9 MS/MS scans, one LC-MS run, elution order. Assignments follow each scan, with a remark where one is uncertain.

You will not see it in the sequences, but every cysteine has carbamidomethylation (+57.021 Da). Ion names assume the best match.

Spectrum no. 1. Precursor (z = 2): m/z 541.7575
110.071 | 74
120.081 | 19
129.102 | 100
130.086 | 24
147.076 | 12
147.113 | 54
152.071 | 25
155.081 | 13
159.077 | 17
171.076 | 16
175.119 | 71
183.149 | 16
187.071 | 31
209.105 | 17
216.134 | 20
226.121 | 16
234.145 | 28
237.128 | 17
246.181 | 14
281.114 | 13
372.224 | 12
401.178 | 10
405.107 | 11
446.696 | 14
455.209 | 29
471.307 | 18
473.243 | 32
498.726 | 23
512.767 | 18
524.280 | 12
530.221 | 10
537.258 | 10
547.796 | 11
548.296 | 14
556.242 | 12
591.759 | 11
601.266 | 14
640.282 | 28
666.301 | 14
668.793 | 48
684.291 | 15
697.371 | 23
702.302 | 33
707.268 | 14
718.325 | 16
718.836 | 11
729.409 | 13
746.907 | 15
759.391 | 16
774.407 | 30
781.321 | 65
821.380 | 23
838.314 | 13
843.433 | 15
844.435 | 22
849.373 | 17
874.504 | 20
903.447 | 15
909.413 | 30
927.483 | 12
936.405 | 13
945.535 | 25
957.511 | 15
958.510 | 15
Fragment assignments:
y1 +K: 147.11
y2 +S: 234.15
b3 +RED: 401.18
b4 +E: 530.22
b6 +AT: 702.30
b7 +F: 849.37
b8 +S: 936.41
y1-H2O: 129.10
y1-NH3: 130.09
y2-H2O: 216.13
b6-H2O: 684.29
a7: 821.38
imm F: 120.08
Assignment: REDEATFSK - secure, 99%
Elemental formula: C45H71N13O18
Protein match: Acylglycerol kinase, mitochondrial (AGK, A6QR07)
Organism: Bos taurus
Order taken from the database: R1-D3, A5-T6

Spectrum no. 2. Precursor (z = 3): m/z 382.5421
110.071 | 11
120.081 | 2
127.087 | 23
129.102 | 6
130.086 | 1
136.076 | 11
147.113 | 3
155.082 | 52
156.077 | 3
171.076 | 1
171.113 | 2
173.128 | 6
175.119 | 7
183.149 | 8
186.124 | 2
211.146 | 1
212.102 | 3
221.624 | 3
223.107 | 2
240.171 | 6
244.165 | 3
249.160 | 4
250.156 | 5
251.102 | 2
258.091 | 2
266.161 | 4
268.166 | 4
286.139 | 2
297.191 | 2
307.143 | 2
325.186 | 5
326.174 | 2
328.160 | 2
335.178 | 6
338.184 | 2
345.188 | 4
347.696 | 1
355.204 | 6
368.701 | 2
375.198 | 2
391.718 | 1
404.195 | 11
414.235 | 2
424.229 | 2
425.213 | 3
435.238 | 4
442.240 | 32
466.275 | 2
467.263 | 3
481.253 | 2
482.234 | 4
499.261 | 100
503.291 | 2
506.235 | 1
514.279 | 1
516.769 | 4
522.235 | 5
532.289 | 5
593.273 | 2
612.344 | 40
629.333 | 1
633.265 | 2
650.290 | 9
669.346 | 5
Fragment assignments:
y1 +K: 147.11
y2 +C: 307.14
y3 +P: 404.20
y4 +K: 532.29
y5 +H: 669.35
y5²⁺: 335.18
y6²⁺ +I: 391.72
y7²⁺ +S: 435.24
y8²⁺ +Y: 516.77
y1-H2O: 129.10
y1-NH3: 130.09
y4-H2O: 514.28
a2: 249.16
imm H: 110.07
imm Y: 136.08
Assignment: LYSIHKPCK - probable, 90%
Elemental formula: C52H84N14O13S
Protein match: Microfibrillar-associated protein 2 (MFAP2, P27424)
Organism: Bos taurus
Order taken from the database: none

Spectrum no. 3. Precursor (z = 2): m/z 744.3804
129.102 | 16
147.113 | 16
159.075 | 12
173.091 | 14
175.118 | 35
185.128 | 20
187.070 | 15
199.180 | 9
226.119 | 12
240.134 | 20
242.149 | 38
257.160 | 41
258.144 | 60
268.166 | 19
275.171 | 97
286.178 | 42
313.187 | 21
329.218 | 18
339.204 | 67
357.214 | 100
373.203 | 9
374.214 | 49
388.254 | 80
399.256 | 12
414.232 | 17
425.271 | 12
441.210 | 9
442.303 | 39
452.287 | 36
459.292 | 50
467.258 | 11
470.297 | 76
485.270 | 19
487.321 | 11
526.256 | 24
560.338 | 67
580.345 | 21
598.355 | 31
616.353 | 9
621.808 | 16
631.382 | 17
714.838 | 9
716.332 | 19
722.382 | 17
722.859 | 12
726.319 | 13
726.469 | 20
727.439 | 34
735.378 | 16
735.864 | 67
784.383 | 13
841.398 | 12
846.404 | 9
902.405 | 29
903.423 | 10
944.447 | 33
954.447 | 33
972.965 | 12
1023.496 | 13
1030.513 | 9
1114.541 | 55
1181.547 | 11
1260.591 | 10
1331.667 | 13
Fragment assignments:
y1 +R: 175.12
y3 +AQ: 374.21
y9: 846.40
y11 +AL: 1030.51
y14 +AET: 1331.67
b12: 1114.54
y13-H2O²⁺: 621.81
b4-NH3: 441.21
p-H2O²⁺: 735.38
p-NH3²⁺: 735.86
Assignment: RAETALGGAATDAQR - probable, 90%
Elemental formula: C59H102N22O23
Protein match: Laminin subunit gamma-2 (LAMC2, A0AAA9ST58)
Organism: Bos taurus
Order taken from the database: A2-T4, A5-L6, G7-D12, A13-Q14

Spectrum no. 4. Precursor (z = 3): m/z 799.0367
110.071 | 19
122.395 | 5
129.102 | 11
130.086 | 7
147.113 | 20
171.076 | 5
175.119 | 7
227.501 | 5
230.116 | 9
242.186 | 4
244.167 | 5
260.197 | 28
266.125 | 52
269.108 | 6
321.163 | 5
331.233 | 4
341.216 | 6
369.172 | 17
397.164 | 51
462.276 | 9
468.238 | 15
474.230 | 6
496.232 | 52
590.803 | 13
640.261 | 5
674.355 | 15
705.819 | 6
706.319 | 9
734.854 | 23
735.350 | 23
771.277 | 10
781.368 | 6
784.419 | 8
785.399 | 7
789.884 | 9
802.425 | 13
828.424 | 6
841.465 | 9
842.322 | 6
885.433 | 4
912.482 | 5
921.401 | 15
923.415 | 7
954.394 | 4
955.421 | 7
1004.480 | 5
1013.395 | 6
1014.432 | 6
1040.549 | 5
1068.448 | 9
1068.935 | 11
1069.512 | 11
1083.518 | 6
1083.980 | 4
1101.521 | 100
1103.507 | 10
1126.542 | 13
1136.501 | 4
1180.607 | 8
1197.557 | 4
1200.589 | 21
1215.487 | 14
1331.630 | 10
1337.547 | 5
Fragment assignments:
y1 +K: 147.11
y2 +I: 260.20
y7: 802.43
y11: 1180.61
y11²⁺: 590.80
b2 +TQ: 230.12
b6: 771.28
b8 +IE: 1013.40
b10 +MA: 1215.49
b19²⁺: 1068.45
y1-H2O: 129.10
y1-NH3: 130.09
y2-H2O: 242.19
y7-H2O: 784.42
y7-NH3: 785.40
imm H: 110.07
Assignment: TQDECHIEMAPGSHAQEVDIK - probable, 90%
Elemental formula: C98H155N29O37S2
Protein match: Podocalyxin (PODXL, F1MLI8)
Organism: Bos taurus
Order taken from the database: T1-Q2, D3-H6, I7-E8, M9-A10, P11-H14, A15-D19

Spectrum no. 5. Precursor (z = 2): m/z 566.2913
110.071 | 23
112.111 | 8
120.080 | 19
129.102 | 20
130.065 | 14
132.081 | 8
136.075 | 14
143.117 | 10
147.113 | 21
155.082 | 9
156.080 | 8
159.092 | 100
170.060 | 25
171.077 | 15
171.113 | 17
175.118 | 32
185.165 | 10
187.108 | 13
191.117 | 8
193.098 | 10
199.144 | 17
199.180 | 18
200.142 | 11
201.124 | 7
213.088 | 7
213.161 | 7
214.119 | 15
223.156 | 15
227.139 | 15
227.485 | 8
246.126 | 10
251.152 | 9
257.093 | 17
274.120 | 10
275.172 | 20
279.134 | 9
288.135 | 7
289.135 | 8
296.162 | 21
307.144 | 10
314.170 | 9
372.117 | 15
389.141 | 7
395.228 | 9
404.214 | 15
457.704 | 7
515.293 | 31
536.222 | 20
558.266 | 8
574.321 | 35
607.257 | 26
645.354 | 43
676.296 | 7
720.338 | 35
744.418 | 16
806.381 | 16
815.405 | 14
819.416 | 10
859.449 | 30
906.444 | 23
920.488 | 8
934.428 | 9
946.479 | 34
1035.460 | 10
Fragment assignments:
y1 +K: 147.11
y8: 946.48
y1-H2O: 129.10
Assignment: KGTPCAEQIK - uncertain, 55%
Probable second peptide in the scan: WSDVAGLEGAK [z=2] - b2 274.12, y3 275.17, y4 404.21, y6 574.32, y7 645.35, y9 859.45

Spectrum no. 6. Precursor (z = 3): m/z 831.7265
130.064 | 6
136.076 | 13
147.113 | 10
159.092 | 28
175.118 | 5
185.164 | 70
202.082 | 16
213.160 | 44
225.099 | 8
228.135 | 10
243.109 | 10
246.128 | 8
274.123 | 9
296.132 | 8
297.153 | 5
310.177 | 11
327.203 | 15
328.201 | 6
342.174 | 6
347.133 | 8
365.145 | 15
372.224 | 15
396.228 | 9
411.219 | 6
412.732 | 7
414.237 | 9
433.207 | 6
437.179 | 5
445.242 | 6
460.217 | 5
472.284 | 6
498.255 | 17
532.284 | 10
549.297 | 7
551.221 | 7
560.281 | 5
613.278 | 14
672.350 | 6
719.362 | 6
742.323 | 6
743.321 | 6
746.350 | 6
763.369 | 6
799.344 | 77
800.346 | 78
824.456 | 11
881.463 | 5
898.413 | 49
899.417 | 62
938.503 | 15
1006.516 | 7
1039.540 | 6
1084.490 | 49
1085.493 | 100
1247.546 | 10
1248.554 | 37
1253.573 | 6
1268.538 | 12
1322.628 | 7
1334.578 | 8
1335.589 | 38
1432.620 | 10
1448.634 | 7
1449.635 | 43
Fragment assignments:
y1 +K: 147.11
y3 +PQ: 372.22
y8: 824.46
y8²⁺: 412.73
y10 +GG: 938.50
y11 +T: 1039.54
b12: 1268.54
imm W: 159.09
Assignment: CSATGHPMPSLEWTGGPGGQLPQK - probable, 90%
Elemental formula: C107H165N31O34S2
Protein match: Basement membrane-specific heparan sulfate proteoglycan core protein (HSPG2, A0AAA9TDR0)
Organism: Bos taurus
Order taken from the database: C1-E12, P17-L21, P22-Q23
Probable second peptide in the scan: VLNSYWVGEDSTYK [z=2] - b2 213.16, y2 310.18, b3 327.20, y3 411.22, y4 498.26, y5 613.28, y6 742.32, y7 799.34, y8 898.41, y9 1084.49, y11 1334.58, y12 1448.63

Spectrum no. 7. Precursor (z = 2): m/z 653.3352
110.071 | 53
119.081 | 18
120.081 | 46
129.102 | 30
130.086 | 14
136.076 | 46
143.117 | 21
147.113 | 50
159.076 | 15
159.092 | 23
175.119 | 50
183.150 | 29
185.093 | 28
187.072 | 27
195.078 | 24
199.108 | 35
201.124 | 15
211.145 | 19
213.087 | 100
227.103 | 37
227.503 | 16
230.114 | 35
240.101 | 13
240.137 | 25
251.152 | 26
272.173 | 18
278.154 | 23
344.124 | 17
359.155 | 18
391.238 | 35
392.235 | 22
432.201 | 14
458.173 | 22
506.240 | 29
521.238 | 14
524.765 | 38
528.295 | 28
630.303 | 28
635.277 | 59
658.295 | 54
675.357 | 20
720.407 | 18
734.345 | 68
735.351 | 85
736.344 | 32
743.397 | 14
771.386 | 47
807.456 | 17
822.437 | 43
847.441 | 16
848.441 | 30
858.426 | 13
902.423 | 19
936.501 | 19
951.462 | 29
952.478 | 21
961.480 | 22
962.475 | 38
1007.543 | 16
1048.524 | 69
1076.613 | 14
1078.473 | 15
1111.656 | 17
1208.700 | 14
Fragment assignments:
y1 +K: 147.11
y2 +M: 278.15
y3 +I: 391.24
y4 +H: 528.30
y5 +F: 675.36
y6 +F: 822.44
y7 +E: 951.46
y8 +P: 1048.52
y8²⁺: 524.77
y1-H2O: 129.10
y1-NH3: 130.09
b3-H2O: 240.14
int FFH: 432.20
int PEFF: 521.24
int PEFFH: 658.30
imm H: 110.07
imm F: 120.08
Assignment: GSIPEFFHIMK - secure, 99%
Elemental formula: C62H92N14O15S
Protein match: L-aminoadipate-semialdehyde dehydrogenase-phosphopantetheinyl transferase (AASDHPPT, F1MS62)
Organism: Bos taurus
Order taken from the database: G1-I3

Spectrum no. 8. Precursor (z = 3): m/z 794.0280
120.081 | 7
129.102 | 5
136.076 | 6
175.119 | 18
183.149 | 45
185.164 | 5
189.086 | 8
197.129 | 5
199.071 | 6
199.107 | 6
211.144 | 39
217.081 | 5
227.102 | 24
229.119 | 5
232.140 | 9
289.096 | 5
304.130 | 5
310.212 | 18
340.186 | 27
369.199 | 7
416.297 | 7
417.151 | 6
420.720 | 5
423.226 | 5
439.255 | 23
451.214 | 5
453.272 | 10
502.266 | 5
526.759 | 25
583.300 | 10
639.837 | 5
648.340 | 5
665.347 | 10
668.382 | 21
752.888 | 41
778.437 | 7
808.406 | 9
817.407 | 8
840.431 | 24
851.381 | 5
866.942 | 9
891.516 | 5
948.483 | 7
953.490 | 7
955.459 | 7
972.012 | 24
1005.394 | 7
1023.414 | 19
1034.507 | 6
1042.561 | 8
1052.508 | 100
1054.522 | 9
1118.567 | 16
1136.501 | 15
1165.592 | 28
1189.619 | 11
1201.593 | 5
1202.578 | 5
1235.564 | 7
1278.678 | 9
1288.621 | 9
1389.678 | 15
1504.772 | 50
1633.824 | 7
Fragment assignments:
y1 +R: 175.12
y2 +G: 232.14
y3 +H: 369.20
y8: 953.49
y9 +T: 1054.52
y10 +F: 1201.59
y11 +S: 1288.62
y12 +T: 1389.68
b2 +DT: 217.08
b2-H2O: 199.07
a2: 189.09
imm F: 120.08
Assignment: DTQDEATMVTSFTNEDLLHGR - probable, 90%
Elemental formula: C98H154N28O39S
Protein match: Chondroitin sulfate proteoglycan 4 (CSPG4, F1MY84)
Organism: Bos taurus
Order taken from the database: D1-T2, Q3-V9, N14-L18

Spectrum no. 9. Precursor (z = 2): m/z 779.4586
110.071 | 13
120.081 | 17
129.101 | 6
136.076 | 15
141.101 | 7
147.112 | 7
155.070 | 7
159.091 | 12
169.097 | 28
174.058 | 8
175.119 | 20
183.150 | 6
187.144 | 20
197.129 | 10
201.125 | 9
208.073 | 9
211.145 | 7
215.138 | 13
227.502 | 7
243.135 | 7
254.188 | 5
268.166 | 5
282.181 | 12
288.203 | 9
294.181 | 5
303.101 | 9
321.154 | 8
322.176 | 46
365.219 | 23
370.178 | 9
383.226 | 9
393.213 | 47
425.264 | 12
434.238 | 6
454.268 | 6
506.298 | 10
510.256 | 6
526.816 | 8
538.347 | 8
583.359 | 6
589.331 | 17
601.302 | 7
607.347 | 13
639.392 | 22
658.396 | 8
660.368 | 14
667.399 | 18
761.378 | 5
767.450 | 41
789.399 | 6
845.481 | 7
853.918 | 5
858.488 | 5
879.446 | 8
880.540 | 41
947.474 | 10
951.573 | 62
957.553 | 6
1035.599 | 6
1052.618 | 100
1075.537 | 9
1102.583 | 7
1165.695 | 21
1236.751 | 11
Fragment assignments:
y1 +R: 175.12
y2 +L: 288.20
y3 +H: 425.26
y4 +L: 538.35
y5 +T: 639.39
y6 +Q: 767.45
y7 +L: 880.54
y8 +A: 951.57
y9 +T: 1052.62
y9²⁺: 526.82
y10 +L: 1165.70
y10²⁺: 583.36
y11 +A: 1236.75
y12²⁺ +P: 667.40
b3 +[Gln->pyro-Glu]-QLP: 322.18
b4 +A: 393.21
b5 +L: 506.30
b6 +T: 607.35
y9-NH3: 1035.60
y12-H2O²⁺: 658.40
b6-H2O: 589.33
b7-H2O: 660.37
a2: 197.13
a3: 294.18
a4: 365.22
int PA-CO: 141.10
int PA: 169.10
int LP-CO: 183.15
int LT-CO: 187.14
int LP: 211.15
int LT: 215.14
int LPA: 282.18
int PALT: 383.23
int PALTA: 454.27
imm H: 110.07
Assignment: [Gln->pyro-Glu]-QLPALTALQTLHLR - secure, 99%
Elemental formula: C71H120N20O19
Protein match: FLII actin remodeling protein (FLII, A0AAA9TV36)
Organism: Bos taurus
Order taken from the database: Q1-L2

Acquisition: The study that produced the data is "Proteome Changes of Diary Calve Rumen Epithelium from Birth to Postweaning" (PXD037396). The analysed material came from Bos taurus. Sample conditions: strain: Holstein; material: rumen epithelium. Digested with trypsin. Instrument: Q Exactive HF; fragmentation: HCD.